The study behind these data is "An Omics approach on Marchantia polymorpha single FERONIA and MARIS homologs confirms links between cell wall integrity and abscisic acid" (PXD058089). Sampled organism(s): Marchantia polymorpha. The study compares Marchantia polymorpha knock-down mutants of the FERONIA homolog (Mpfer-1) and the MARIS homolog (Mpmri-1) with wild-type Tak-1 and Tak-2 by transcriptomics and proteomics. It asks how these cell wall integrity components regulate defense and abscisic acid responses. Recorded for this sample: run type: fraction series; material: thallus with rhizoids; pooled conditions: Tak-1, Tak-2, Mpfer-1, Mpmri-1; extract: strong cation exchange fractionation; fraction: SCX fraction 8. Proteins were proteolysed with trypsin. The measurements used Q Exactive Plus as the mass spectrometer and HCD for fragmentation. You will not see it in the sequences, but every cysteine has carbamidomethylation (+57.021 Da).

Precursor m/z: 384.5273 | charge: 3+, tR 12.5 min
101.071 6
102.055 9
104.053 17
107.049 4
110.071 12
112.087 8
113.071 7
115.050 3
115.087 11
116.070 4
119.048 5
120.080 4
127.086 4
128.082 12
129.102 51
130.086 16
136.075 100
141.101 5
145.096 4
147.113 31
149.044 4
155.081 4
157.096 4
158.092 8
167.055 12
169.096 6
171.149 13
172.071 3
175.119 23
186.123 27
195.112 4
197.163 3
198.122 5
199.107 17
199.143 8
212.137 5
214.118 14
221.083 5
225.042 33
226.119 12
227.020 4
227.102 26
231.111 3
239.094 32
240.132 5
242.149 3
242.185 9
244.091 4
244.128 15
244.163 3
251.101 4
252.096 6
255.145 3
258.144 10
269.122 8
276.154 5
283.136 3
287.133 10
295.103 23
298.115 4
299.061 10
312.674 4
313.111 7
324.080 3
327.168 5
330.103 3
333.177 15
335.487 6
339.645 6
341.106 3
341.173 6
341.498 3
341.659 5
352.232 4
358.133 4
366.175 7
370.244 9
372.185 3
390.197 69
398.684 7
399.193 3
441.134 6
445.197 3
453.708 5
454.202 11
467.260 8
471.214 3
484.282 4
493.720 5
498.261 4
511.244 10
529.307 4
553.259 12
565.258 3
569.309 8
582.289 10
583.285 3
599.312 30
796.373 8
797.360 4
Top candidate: KLQNDYGGEK
Assignment confidence: 0.99
PTMs: none; Chemical formula: C49H78N14O18; Calculated monoisotopic mass: 1150.5619 Da; Share of listed intensity explained: 40%; Cleavages seen: 8 of 9; Protein's organism: Marchantia polymorpha
Peak annotations: 147.113 [y1], 276.154 [y2], 333.177 [y3], 390.197 [y4], 553.259 [y5], 242.185 [b2], 370.244 [b3], 484.282 [b4], 599.312 [b5], 129.102 [y1-H2O], 130.086 [y1-NH3], 258.144 [y2-H2O], 372.185 [y4-H2O], 352.232 [b3-H2O], 467.260 [b4-NH3], 582.289 [b5-NH3], 244.091 [internal GGE], 358.133 [internal QND], 471.214 [internal LQND], 101.071 [Imm-Q], 102.055 [Imm-E], 136.075 [Imm-Y]